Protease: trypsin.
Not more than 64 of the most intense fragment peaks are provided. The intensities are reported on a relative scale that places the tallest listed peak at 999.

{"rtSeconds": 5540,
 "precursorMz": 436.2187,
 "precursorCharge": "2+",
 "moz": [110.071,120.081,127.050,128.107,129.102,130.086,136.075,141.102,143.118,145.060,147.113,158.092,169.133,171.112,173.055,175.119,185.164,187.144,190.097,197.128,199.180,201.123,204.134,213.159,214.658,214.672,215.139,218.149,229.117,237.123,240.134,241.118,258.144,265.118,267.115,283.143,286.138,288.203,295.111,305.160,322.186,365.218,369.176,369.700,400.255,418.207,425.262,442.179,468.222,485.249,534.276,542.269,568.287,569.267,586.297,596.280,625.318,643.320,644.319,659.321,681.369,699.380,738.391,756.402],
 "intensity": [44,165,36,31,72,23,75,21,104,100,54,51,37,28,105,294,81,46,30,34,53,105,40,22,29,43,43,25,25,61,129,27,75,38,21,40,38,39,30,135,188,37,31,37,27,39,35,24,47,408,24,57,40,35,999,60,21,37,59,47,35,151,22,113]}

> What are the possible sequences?
1. N[+0.9840]GLTYFR (prob. 99%)

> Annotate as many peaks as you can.
* 586.297 = y4
* 485.249 = y3
* 175.119 = y1
* 322.186 = y2
* 120.081 = immonium F
* 699.380 = y5
* 305.160 = y2-NH3
* 756.402 = y6
* 173.055 = b2
* 143.118 = internal-GL-CO
* 145.060 = a2
* 258.144 = a3
* 136.075 = immonium Y
* 237.123 = internal-TY-CO
* 158.092 = y1-NH3
* 468.222 = y3-NH3
* 187.144 = internal-LT-CO
* 215.139 = internal-LT
* 568.287 = y4-H2O
* 286.138 = b3
* 265.118 = internal-TY
* 369.700 = y6-H2O++
* 681.369 = y5-H2O
* 569.267 = y4-NH3
* 197.128 = internal-LT-H2O
* 369.176 = b4-H2O
* 171.112 = internal-GL
* 738.391 = y6-H2O

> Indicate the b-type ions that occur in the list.
b2 and b3.